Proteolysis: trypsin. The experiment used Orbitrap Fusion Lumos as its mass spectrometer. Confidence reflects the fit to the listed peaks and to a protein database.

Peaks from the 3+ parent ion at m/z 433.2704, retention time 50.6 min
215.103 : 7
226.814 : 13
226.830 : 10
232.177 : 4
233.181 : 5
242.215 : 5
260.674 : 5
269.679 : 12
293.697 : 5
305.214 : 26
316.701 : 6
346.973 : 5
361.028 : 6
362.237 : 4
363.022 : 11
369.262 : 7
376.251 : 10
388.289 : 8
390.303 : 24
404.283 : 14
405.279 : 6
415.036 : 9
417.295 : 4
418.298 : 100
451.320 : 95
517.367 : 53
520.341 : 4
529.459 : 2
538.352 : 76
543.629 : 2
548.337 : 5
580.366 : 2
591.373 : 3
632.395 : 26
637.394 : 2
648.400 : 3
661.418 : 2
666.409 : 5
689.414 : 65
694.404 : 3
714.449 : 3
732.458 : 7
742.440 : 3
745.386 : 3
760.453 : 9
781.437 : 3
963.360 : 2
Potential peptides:
- (+304.21)-LVDGASK(+304.21) [firm, 99%]
Modifications: a TMTpro tag on the N-terminus and a TMTpro tag on K7 | Formula: C45[13C]14H102N10[15N]4O17 | Error: -0.4 ppm | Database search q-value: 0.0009 | Observed mass: 1296.789 Da | Residues whose order the peaks leave open: none
Marked peaks: 418.298 is b1; 451.320 is y1; 538.352 is y2; 689.414 is b4; 517.367 is b2; 305.214 is cleaved tag; 632.395 is b3; 390.303 is a1; 269.679 is y2^2; 760.453 is b5; 732.458 is a5; 215.103 is VD internal; 260.674 is y2-18^2; 666.409 is y4; 520.341 is y2-18; 648.400 is y4-18; 742.440 is b5-18; 591.373 is y3-18; 781.437 is y5; 661.418 is a4